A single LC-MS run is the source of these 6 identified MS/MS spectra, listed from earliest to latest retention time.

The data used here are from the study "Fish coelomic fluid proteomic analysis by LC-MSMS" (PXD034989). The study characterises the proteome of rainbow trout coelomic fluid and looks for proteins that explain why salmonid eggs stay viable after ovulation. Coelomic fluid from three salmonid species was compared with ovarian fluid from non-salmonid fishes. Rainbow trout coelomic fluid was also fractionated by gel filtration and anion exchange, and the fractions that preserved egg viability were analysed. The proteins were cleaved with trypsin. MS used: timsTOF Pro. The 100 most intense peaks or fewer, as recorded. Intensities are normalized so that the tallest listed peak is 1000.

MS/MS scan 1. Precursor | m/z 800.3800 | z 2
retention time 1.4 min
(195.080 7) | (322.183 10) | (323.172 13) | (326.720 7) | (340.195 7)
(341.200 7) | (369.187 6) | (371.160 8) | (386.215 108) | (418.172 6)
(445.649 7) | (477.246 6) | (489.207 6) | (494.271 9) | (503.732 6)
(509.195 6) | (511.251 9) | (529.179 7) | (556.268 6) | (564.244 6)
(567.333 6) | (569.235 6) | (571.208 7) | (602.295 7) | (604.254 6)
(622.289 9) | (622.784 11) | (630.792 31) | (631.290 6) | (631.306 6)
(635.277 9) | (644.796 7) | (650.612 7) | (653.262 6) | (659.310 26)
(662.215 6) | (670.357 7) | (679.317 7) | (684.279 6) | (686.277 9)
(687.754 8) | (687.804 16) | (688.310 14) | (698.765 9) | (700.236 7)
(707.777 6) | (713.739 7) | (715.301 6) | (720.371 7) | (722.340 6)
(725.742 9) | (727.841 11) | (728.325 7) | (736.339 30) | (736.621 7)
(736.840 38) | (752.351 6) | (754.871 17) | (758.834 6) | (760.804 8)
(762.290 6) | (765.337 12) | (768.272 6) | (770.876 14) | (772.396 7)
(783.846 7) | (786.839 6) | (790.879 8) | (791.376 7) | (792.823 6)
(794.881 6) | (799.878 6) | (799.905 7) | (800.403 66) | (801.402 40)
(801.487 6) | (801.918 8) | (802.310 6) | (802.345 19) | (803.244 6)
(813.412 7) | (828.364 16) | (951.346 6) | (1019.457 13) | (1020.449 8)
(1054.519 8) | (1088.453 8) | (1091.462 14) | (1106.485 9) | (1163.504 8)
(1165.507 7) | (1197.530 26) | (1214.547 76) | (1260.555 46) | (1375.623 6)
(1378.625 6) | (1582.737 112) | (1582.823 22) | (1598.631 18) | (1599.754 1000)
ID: KPNPGSSC(cam)IGTDPNR
How sure: 0.99
Fragment matches:
- 1599.754: precursor
- 386.215: y(3)
- 1214.547: b(12)
- 1260.555: y(12)
- 736.840: y(14)++ 13C
- 630.792: y(12)++
- 736.339: y(14)++
- 659.310: y(6)
- 1197.530: b(12)-NH3
- 828.364: b(8)
- 687.804: y(13)++
- 688.310: y(13)++ 13C
- 1019.457: y(9)
- 323.172: b(3)-NH3
- 322.183: b(3)-H2O
- 494.271: b(5)
- 1106.485: y(10)
- 1163.504: y(11)
- 772.396: y(7)
- 602.295: y(5)
- 340.195: b(3)
- 477.246: b(5)-NH3
- 631.290: y(12)++ 13C
- 369.187: y(3)-NH3
- 418.172: internal-SC(cam)IG

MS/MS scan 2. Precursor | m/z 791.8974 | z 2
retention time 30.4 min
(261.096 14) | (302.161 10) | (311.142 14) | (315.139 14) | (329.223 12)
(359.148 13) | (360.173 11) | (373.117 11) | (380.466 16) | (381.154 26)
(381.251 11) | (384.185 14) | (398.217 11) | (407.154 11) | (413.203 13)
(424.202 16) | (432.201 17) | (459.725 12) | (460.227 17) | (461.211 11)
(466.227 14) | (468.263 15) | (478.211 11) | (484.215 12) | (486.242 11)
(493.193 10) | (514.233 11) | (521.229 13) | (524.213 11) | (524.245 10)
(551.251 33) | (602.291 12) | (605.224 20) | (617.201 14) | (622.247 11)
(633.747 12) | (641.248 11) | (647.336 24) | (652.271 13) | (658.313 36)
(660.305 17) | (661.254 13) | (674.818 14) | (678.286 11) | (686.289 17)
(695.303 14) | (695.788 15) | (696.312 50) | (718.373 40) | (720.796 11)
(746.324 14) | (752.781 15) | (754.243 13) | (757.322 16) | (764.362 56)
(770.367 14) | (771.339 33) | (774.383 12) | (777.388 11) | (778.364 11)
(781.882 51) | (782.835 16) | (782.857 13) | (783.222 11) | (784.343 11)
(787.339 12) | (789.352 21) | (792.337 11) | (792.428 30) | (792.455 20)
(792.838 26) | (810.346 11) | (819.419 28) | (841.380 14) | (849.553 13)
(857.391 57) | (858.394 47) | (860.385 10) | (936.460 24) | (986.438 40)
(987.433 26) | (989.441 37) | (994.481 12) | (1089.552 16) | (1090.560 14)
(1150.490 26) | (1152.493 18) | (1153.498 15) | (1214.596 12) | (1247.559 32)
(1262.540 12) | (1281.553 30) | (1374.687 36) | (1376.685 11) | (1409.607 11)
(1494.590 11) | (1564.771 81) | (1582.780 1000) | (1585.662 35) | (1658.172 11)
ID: HAGDLGNVTAGADSVAK
How sure: 0.90
From protein: Transcription regulator protein BACH1-like (LOC115153809, A0A673XKY1)
Fragment matches:
- 1582.780: precursor
- 764.362: b(8)
- 718.373: y(8)
- 1374.687: y(15)
- 551.251: b(6)
- 819.419: y(9)
- 381.154: b(4)
- 936.460: b(10)
- 647.336: y(7)
- 424.202: b(9)-H2O++
- 1089.552: y(12)
- 1090.560: y(12) 13C
- 674.818: b(15)-NH3++
- 459.725: b(10)-H2O++
- 524.245: b(12)-NH3++

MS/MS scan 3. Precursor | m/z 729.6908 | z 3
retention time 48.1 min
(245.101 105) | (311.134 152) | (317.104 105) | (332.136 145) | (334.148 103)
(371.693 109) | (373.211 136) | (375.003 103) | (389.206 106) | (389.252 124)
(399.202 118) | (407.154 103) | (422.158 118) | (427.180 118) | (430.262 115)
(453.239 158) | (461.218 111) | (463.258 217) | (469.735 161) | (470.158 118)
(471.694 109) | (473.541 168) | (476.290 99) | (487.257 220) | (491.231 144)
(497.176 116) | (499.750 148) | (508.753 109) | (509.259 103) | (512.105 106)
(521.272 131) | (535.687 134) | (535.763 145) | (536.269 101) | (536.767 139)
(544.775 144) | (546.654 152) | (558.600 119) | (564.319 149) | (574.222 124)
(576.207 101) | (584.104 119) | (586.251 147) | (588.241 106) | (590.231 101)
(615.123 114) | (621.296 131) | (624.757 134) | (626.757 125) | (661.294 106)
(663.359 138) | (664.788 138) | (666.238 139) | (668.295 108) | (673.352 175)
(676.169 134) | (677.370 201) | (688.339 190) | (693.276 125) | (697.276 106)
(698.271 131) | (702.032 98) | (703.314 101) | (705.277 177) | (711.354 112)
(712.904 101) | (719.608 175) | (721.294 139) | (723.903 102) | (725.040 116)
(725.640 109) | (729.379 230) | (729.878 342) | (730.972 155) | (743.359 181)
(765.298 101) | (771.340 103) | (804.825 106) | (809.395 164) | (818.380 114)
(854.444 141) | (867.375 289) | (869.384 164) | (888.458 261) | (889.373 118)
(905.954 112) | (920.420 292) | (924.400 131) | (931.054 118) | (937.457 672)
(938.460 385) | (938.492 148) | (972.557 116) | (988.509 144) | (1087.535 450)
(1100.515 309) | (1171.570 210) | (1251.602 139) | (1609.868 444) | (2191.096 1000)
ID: KTTVENSQQAYQEAFDISK
How sure: 0.90
Fragment matches:
- 937.457: y(8)
- 1087.535: b(10)
- 938.460: y(8) 13C
- 1100.515: y(9)
- 920.420: y(8)-NH3
- 888.458: b(8)
- 1171.570: y(10)
- 743.359: b(7)-NH3
- 673.352: b(6)
- 809.395: y(7)
- 499.750: b(9)-H2O++
- 535.763: b(10)-NH3++
- 430.262: b(4)
- 371.693: b(7)-H2O++
- 508.753: b(9)++
- 509.259: b(9)++ 13C
- 536.269: b(10)-NH3++ 13C

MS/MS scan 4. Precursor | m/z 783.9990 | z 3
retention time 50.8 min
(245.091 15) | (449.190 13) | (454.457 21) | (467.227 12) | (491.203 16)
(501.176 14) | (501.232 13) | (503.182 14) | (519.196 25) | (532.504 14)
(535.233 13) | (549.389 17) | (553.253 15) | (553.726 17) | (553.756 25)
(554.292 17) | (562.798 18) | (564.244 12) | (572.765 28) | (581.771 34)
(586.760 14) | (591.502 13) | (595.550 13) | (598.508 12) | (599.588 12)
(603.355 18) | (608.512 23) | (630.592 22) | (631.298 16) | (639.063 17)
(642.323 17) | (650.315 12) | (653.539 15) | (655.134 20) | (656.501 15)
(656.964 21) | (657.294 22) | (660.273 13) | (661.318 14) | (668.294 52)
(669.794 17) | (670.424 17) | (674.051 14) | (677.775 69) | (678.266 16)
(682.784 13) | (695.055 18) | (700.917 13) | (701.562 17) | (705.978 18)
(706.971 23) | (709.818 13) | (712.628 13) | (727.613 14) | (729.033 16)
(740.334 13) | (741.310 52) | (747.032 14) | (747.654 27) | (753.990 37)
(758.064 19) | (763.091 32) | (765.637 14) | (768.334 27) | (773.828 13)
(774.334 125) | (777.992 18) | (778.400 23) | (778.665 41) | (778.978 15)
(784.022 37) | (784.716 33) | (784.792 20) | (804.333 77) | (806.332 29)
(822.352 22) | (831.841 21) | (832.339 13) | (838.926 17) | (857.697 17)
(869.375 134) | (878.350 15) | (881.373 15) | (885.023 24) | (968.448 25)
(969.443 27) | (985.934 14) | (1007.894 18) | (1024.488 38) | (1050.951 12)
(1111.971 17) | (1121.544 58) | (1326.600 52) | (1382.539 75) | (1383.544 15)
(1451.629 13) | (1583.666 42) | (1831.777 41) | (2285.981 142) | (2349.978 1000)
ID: M(ox)SFHAVDPDGDGHVTWDEYR
How sure: 0.90
Fragment matches:
- 2349.978: precursor
- 869.375: y(6)
- 804.333: b(7)
- 1382.539: b(13)
- 741.310: b(14)++
- 1831.777: y(16)
- 581.771: y(9)++
- 572.765: y(9)-H2O++
- 969.443: y(7) 13C
- 768.334: y(5)
- 519.196: b(4)
- 968.448: y(7)
- 822.352: y(14)-H2O++
- 705.978: y(18)+++
- 777.992: precursor-H2O+++
- 491.203: a(4)
- 1383.544: b(13) 13C
- 553.253: y(8)++
- 740.334: b(7)-CH4SO
- 773.828: y(13)++
- 467.227: y(3)
- 564.244: y(4)-H2O

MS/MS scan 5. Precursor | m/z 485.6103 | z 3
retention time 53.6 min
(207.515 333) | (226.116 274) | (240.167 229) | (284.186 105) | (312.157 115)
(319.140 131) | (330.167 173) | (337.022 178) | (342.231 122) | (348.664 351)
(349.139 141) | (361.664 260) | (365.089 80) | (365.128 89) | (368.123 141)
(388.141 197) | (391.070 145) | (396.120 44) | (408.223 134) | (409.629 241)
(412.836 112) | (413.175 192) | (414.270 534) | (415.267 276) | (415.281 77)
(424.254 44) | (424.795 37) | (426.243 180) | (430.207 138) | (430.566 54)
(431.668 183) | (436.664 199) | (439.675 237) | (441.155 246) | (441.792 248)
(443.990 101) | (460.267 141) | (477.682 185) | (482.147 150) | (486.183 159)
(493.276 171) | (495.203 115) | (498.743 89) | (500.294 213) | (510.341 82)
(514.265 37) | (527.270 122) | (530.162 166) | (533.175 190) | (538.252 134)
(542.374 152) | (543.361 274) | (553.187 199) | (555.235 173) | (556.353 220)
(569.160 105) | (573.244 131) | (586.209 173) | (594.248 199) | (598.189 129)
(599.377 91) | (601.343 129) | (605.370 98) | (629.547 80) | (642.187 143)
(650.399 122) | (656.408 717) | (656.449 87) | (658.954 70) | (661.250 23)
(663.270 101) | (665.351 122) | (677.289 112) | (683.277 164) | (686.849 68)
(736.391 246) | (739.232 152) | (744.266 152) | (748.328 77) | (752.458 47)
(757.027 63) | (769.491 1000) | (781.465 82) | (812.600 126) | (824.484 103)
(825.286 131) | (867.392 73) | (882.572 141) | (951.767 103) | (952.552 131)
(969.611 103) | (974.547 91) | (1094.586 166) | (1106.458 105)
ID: DQIESILNKPGLK
How sure: 0.99
Fragment matches:
- 769.491: y(7)
- 656.408: y(6)
- 414.270: y(4)
- 441.792: y(8)++
- 330.167: internal-IES
- 555.235: b(5)-H2O
- 542.374: y(5)
- 882.572: y(8)
- 573.244: b(5)
- 312.157: internal-IES-H2O
- 969.611: y(9)
- 752.458: y(7)-NH3

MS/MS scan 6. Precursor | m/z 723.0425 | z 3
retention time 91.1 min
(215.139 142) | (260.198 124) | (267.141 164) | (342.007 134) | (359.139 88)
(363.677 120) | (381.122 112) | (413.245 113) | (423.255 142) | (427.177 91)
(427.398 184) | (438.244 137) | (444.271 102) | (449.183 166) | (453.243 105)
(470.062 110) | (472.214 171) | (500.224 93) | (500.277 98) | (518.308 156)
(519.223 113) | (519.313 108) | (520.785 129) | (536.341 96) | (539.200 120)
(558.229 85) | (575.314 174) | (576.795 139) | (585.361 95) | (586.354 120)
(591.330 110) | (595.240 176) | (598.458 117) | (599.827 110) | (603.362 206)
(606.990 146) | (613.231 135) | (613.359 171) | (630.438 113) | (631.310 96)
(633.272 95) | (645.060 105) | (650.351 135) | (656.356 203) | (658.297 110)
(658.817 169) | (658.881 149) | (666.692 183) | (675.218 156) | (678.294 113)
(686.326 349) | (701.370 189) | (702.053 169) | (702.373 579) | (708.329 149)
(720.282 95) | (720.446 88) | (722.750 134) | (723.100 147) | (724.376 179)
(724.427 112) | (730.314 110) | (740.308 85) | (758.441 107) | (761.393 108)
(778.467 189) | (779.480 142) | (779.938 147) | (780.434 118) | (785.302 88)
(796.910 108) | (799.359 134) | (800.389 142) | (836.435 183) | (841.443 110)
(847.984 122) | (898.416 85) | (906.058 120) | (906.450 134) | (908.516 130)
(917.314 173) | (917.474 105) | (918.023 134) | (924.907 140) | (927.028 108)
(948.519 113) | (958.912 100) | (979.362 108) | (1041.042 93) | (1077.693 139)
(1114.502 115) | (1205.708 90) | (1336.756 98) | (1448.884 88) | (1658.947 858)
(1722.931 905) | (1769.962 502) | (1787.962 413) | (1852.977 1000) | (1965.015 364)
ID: SDLEM(ox)QIEGLKEELIYLK
How sure: 0.85
Fragment matches:
- 1722.931: y(14)
- 1787.962: y(15)-CH4SO
- 1965.015: y(16)
- 686.326: b(12)-H2O++
- 603.362: y(10)++
- 778.467: y(6)
- 518.308: y(8)++
- 658.881: y(11)-H2O++
- 779.938: y(13)-NH3++
- 423.255: y(3)
- 260.198: y(2)
- 780.434: y(13)-NH3++ 13C
- 1114.502: b(10)-H2O
- 917.474: y(15)-H2O++
- 536.341: y(4)
- 720.282: b(6)
- 427.177: b(4)-H2O
- 1205.708: y(10)
- 898.416: b(8)-CH4SO